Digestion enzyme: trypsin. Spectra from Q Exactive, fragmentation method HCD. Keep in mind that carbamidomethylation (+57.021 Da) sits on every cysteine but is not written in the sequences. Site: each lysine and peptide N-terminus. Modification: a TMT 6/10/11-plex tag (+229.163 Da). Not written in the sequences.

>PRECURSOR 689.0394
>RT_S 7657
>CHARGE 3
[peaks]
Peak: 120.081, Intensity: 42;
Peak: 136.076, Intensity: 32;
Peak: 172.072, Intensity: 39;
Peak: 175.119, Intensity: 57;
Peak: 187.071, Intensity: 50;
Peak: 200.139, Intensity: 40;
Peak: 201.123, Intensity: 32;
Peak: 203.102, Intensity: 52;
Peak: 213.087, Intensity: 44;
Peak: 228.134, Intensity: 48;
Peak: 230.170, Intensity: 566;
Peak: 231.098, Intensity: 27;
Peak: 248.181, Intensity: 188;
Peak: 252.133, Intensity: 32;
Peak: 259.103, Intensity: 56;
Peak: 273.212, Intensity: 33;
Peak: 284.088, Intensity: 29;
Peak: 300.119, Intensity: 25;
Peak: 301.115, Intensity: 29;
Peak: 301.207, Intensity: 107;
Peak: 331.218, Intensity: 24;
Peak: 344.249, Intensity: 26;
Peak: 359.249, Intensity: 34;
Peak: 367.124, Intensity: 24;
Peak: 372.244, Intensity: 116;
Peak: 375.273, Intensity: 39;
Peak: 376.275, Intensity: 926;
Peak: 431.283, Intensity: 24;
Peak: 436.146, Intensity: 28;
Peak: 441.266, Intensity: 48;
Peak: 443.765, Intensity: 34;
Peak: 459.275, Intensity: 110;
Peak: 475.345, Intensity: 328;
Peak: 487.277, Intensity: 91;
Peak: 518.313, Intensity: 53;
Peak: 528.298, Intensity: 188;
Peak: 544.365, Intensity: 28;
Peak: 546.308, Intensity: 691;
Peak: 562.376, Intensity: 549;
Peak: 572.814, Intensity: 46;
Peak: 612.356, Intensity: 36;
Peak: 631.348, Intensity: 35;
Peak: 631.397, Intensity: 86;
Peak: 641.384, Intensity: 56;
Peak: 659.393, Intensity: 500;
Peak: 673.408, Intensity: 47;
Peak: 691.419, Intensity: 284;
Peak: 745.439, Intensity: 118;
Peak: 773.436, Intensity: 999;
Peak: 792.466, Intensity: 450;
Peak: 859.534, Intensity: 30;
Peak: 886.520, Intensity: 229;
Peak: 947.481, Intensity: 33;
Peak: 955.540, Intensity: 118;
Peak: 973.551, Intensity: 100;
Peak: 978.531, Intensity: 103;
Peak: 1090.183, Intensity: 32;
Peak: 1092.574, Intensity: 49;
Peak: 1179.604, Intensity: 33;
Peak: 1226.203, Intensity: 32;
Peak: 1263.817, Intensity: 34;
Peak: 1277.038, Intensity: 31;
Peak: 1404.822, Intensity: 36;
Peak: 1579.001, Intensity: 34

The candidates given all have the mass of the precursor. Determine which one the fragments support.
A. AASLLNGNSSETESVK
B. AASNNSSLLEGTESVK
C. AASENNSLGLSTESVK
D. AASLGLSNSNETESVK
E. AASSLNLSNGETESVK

Pick E, AASSLNLSNGETESVK. Matches among the b and y ions: 8 for A, 10 for B, 8 for C, 8 for D and 16 for E.

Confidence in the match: 90%
Fragment assignments:
internal-NG 172.07
internal-GE 187.07
internal-LN-CO 200.14
internal-SL 201.12
internal-ET-CO 203.10
internal-ET-H2O 213.09
internal-LN 228.13
cleaved tag 230.17
internal-ET 231.10
internal-SNG 259.10
a1 273.21
internal-NGE 301.12
b1 301.21
a2 344.25
y1-NH3 359.25
b2 372.24
y1 376.28
a3 431.28
b3-H2O 441.27
b3 459.28
y2 475.35
a4 518.31
b4-H2O 528.30
y3-H2O 544.37
b4 546.31
y3 562.38
a5 631.40
b5-H2O 641.38
b5 659.39
y4-H2O 673.41
y4 691.42
a6 745.44
b6 773.44
y5 792.47
b7 886.52
b8-H2O 955.54
b8 973.55
y7 978.53
y8 1092.57
y9 1179.60